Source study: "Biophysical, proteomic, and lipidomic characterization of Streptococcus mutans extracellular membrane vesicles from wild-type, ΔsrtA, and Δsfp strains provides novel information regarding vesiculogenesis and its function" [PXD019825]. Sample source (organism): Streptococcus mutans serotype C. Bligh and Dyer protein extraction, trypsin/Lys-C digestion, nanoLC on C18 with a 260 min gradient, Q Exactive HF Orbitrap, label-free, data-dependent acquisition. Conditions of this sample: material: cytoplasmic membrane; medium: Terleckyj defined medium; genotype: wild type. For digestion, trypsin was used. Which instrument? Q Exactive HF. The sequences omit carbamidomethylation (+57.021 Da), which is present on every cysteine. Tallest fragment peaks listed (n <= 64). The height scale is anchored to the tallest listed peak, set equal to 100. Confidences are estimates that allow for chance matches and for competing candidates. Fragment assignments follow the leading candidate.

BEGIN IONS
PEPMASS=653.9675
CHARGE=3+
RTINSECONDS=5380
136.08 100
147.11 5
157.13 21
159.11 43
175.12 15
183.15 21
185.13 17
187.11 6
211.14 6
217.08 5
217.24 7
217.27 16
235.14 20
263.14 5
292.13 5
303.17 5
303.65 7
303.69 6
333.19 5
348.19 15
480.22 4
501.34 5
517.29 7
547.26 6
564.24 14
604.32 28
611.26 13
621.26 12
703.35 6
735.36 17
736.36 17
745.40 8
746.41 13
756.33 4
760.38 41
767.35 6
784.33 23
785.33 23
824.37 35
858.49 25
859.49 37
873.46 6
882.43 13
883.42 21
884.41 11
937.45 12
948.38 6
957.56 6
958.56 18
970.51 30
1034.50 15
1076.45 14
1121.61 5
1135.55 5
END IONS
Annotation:
mz,ion
175.12,y1
333.19,y3
480.22,y4
611.26,y5
767.35,y7
824.37,y8
937.45,y9
1034.50,y10
1135.55,y11
187.11,b2
621.26,b6
547.26,y5-CH4SO
703.35,y7-CH4SO
760.38,y8-CH4SO
873.46,y9-CH4SO
970.51,y10-CH4SO
159.11,a2
Shortlist: {"SVDTSMGFTPLGGVMM(ox)GTR": "95%", "SVDTSMGFTPLGGVM(ox)MGTR": "5%"}
Mods: oxidation on M16
Elemental formula: C81H134N22O28S3
Monoisotopic mass: 1958.8900 Da
Precursor mass error: -4.8 ppm
Explained intensity: 31%
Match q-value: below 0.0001
Species: Streptococcus mutans
Precursor neutral mass: 1958.881 Da